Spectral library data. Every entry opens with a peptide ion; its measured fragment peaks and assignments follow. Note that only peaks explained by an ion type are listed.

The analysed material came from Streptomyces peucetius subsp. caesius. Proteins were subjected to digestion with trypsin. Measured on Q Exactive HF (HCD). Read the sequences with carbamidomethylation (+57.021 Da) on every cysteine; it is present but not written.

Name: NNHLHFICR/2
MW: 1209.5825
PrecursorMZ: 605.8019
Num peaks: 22
86.097 29 imm(L/I)
87.056 8 a1
110.072 81 imm(H)
112.087 10 imm(R-NH3)
120.081 12 imm(F)
158.093 13 y1-NH3
175.119 83 y1
212.067 8 b2-NH3
318.123 12 y2-NH3
335.150 10 y2
348.142 26 b3-H2O
349.126 24 b3-NH3
366.152 30 b3
398.217 8 internal LHF
479.236 9 b4
491.754 11 y7²⁺
578.273 7 y4-NH3
595.303 35 y4
597.285 17 precursor-NH3²⁺
715.335 8 y5-NH3
732.359 100 y5
845.443 49 y6
Confidence: confident

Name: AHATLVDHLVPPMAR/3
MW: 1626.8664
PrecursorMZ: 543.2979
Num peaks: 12
175.120 16 y1
181.108 19 a2
209.104 55 b2
246.156 12 y2
280.141 14 b3
423.218 26 b8²⁺
474.250 14 y4
554.272 9 y5-NH3
571.303 100 y5
670.374 38 y6
708.364 20 b7
783.456 14 y7
Confidence: confident

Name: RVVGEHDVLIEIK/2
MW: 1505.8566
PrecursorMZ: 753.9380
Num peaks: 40
110.072 7 imm(H)
112.087 4 imm(R-NH3)
129.102 40 y1-H2O
130.086 23 y1-NH3
147.113 42 y1
187.072 4 internal GE
187.108 3 internal DV-CO
199.181 5 internal LI-CO
215.103 3 internal DV
215.140 8 internal IE-CO
227.177 5 internal LI
242.187 7 y2-H2O
243.133 10 internal IE
260.197 42 y2
356.221 7 internal LIE
371.229 24 y3-H2O
389.242 14 y3
397.201 62 b7²⁺
438.227 8 b8-NH3²⁺
446.736 100 b8²⁺
494.767 4 b9-NH3²⁺
502.324 11 y4
503.277 90 b9²⁺
541.311 9 b5
559.820 21 b10²⁺
615.832 3 b11-NH3²⁺
624.341 50 b11²⁺
678.366 8 b6
680.888 3 b12²⁺
714.480 5 y6
776.366 4 b7-NH3
793.397 27 b7
892.465 14 b8
977.556 7 a9
988.521 3 b9-NH3
1005.550 23 b9
1090.642 12 a10
1118.633 15 b10
1247.678 39 b11
1360.764 7 b12
Confidence: confident

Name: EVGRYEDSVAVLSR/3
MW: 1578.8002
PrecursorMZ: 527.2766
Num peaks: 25
112.087 6 imm(R-NH3)
136.076 20 imm(Y)
158.093 9 y1-NH3
175.119 29 y1
201.123 22 a2
211.107 6 b2-H2O
245.125 14 y2-NH3
262.151 15 y2
358.209 11 y3-NH3
375.236 47 y3
424.229 9 b4-H2O
474.307 40 y4
545.340 100 y5
587.292 7 b5-H2O
644.408 8 y6
676.353 20 y12²⁺
716.335 12 b6-H2O
731.437 4 y7
831.363 22 b7-H2O
846.455 4 y8
849.379 14 b7
918.393 38 b8-H2O
936.399 20 b8
1017.456 6 b9-H2O
1088.496 5 b10-H2O
Confidence: confident